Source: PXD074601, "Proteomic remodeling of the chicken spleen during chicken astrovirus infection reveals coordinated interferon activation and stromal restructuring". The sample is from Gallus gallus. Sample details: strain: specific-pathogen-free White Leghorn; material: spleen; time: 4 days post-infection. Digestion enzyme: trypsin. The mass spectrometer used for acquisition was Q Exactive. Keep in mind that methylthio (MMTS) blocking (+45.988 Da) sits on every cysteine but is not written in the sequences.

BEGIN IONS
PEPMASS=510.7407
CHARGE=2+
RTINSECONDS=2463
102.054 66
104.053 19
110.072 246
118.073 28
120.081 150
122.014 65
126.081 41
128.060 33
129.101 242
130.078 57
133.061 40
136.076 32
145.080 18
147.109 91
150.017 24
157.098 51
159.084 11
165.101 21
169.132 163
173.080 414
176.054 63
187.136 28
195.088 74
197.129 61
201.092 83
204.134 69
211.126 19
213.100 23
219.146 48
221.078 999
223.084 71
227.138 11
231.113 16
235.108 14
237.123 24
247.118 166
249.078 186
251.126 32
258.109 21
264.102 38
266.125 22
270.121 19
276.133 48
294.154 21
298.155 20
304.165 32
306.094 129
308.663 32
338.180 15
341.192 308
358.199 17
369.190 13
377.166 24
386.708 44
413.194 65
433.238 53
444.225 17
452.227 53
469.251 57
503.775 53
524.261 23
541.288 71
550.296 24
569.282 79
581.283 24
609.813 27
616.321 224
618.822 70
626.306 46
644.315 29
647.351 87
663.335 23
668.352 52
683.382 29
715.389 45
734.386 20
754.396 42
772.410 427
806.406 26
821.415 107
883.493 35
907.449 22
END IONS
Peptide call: CVGVFQHGK
Confidence: firm
Mods: only the fixed ones
Formula: C44H69N13O11S2
Monoisotopic mass: 1019.4681 Da
Precursor error: -1.2 ppm
Explained intensity: 52%
Bond coverage: 6 of 8
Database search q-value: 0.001
Order not shown by the fragments: C1-V2, G8-K9
Annotated peaks: 204.134 = y2, 341.192 = y3, 469.251 = y4, 616.321 = y5, 308.663 = y5++, 715.389 = y6, 358.199 = y6++, 772.410 = y7, 386.708 = y7++, 306.094 = b3, 129.101 = y1-H2O, 452.227 = y4-NH3, 221.078 = a2, 157.098 = int VG, 195.088 = int HG, 266.125 = int QH, 276.133 = int FQ, 304.165 = int GVF, 413.194 = int FQH, 110.072 = Imm-H, 120.081 = Imm-F